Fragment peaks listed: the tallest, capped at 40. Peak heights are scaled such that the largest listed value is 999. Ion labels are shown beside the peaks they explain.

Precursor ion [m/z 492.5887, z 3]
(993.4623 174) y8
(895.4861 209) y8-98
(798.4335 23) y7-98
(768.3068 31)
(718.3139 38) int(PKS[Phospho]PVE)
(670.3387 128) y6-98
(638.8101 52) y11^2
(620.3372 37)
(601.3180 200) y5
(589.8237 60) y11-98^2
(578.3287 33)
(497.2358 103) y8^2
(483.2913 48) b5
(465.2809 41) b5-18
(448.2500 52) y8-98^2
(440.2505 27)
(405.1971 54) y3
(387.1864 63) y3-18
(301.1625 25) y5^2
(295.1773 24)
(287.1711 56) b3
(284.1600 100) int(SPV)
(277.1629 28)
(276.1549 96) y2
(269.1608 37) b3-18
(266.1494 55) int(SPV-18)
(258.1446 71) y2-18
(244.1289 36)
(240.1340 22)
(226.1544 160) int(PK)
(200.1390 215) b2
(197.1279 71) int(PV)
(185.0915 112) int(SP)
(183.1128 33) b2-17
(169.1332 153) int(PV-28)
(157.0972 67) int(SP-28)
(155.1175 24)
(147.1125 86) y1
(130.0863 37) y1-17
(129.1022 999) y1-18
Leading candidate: AKSPVPKS[Phospho]PVEEK, 0.99
Monoisotopic mass: 1474.7433 Da; Mass error: +0.7 ppm; Share of listed intensity explained: 93%; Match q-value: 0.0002; Measured neutral mass: 1474.744 Da; Order not fixed by the main ion series: A1-K2, P4-V5, P6-S8, P9-V10

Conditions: The study covers Macaca mulatta and Rattus norvegicus. Digest: trypsin. The instrument used was Q Exactive.